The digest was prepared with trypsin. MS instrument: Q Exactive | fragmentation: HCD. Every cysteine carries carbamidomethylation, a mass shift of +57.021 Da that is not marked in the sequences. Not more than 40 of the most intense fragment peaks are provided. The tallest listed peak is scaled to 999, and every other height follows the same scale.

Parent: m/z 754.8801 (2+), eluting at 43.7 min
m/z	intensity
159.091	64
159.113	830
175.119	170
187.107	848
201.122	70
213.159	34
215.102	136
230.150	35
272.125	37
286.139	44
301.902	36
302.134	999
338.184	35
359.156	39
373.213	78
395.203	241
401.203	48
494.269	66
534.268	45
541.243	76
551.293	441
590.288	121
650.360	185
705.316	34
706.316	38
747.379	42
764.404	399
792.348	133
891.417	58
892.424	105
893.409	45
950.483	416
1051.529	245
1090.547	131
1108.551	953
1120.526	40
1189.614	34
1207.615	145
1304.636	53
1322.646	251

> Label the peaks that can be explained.
175.12 is y1 +R; 338.18 is y2 +Y; 395.20 is y3 +G; 494.27 is y4 +V; 551.29 is y5 +G; 650.36 is y6 +V; 764.40 is y7 +N; 950.48 is y8 +W; 1051.53 is y9 +T; 1108.55 is y10 +G; 1207.62 is y11 +V; 1322.65 is y12 +D; 187.11 is b2 +SV; 302.13 is b3 +D; 401.20 is b4 +V; 534.27 is y5-NH3; 747.38 is y7-NH3; 1090.55 is y10-H2O; 1189.61 is y11-H2O; 1304.64 is y12-H2O; 159.11 is a2; 215.10 is int VD; 272.13 is int DVG; 159.09 is immonium W

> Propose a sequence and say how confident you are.
1. SVDVGTWNVGVGYR, probability 99%

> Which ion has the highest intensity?
At m/z 302.134: b3, corresponding to the first 3 residues (SVD), charge 1+.